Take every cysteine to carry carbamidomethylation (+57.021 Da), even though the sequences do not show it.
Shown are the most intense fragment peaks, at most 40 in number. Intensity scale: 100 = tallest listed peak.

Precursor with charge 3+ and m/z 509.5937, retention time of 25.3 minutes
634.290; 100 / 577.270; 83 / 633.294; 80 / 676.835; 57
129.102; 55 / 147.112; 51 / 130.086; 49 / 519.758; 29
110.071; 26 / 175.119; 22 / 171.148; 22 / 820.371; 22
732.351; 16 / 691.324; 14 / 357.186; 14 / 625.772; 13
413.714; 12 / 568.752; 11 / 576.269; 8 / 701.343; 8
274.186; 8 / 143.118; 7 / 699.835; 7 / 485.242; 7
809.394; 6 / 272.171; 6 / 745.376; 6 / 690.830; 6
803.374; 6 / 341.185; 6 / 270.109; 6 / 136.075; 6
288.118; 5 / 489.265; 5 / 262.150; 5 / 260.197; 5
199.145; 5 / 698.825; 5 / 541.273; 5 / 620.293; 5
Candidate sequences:
* RAEQQGRPDDNLK | firm
PTMs: none
Precursor error: -0.3 ppm
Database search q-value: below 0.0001
Protein match: Adenylate kinase isoenzyme 5 (Ak5, Q920P5)
Location: 257-269
Taxon: Mus musculus
Order not fixed by the main ion series: R1-E3, Q5-R7, P8-D9
Fragment matches:
| m/z | ion |
|---|---|
| 147.112 | y1 |
| 260.197 | y2 |
| 489.265 | y4 |
| 701.343 | y6 |
| 357.186 | b3 |
| 485.242 | b4 |
| 413.714 | b7++ |
| 519.758 | b9++ |
| 577.270 | b10++ |
| 634.290 | b11++ |
| 690.830 | b12++ |
| 129.102 | y1-H2O |
| 130.086 | y1-NH3 |
| 676.835 | y12-H2O++ |
| 809.394 | b7-NH3 |
| 568.752 | b10-NH3++ |
| 625.772 | b11-NH3++ |

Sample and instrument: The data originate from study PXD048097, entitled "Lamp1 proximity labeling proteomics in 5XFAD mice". Organism of origin: Mus musculus. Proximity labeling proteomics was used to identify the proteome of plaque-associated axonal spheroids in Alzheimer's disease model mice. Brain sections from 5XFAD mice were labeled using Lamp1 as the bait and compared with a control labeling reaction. Conditions of this sample: treatment: proximity labeling with Lamp1 bait. Protease: trypsin. MS2 spectra: HCD, acquired on Q Exactive.